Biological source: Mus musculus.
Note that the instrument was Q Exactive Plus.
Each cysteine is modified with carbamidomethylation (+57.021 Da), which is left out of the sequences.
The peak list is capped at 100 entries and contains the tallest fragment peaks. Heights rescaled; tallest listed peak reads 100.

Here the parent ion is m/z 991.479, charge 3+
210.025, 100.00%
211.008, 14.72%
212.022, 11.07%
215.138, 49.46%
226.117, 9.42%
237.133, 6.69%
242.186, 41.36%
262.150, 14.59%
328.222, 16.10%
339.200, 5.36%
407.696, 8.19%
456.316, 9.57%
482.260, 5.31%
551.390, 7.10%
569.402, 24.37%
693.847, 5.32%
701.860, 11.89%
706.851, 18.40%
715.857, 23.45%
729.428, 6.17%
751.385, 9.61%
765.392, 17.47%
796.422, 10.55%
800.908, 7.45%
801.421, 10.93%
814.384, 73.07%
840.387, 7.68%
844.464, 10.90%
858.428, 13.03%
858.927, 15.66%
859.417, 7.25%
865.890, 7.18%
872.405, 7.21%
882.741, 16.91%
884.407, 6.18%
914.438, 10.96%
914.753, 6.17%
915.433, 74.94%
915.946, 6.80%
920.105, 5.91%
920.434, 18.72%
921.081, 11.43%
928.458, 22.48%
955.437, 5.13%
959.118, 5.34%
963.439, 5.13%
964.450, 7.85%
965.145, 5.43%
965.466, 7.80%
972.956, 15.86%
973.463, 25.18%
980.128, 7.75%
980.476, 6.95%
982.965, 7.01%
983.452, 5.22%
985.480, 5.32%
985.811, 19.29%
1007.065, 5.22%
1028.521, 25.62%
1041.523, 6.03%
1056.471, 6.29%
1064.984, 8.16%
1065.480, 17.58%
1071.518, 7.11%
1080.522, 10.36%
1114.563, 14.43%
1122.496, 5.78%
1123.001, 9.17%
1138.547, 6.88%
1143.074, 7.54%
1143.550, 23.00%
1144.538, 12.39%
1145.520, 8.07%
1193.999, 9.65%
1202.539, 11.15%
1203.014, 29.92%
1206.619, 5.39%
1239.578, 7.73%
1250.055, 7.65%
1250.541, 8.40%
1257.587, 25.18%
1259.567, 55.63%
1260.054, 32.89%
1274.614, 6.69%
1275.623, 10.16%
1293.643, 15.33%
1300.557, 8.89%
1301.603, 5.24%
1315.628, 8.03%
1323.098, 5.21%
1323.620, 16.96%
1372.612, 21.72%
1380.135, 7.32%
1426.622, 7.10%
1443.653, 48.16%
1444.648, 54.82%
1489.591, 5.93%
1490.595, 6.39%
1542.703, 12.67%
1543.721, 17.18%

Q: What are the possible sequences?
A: TILKLCDFGSASHVADNDITPY[+79.9663]LVSR [secure, 99%]

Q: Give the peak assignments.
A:
215.138: b2
237.133: internal HV
242.186: internal LK
262.150: y2
328.222: b3
407.696: y6²⁺
456.316: b4
551.390: b5-H2O
569.402: b5
706.851: b13-H2O²⁺
715.857: b13²⁺
729.428: b6
765.392: b14²⁺
800.908: b15²⁺
801.421: b15²⁺ 13C
814.384: y6
840.387: y14²⁺
844.464: b7
858.428: b16²⁺
858.927: b16²⁺ 13C
859.417: b16²⁺ 13C2
915.433: y7
920.105: y24³⁺
920.434: y24³⁺ 13C
964.450: b18-NH3²⁺
972.956: b18²⁺
973.463: b18²⁺ 13C
985.480: precursor-H2O³⁺
985.811: precursor-NH3³⁺
1028.521: y8
1056.471: y19-NH3²⁺
1064.984: y19²⁺
1065.480: y19²⁺ 13C
1071.518: b20-NH3²⁺
1122.496: y20²⁺
1123.001: y20²⁺ 13C
1143.550: y9
1144.538: y9 13C
1193.999: y21-NH3²⁺
1206.619: b11
1239.578: y10-H2O
1250.055: b22²⁺
1250.541: y22-NH3²⁺
1257.587: y10
1275.623: b12-H2O
1293.643: b12
1323.098: y23²⁺
1372.612: y11
1426.622: y12-NH3
1443.653: y12
1444.648: y12 13C
1542.703: y13
1543.721: y13 13C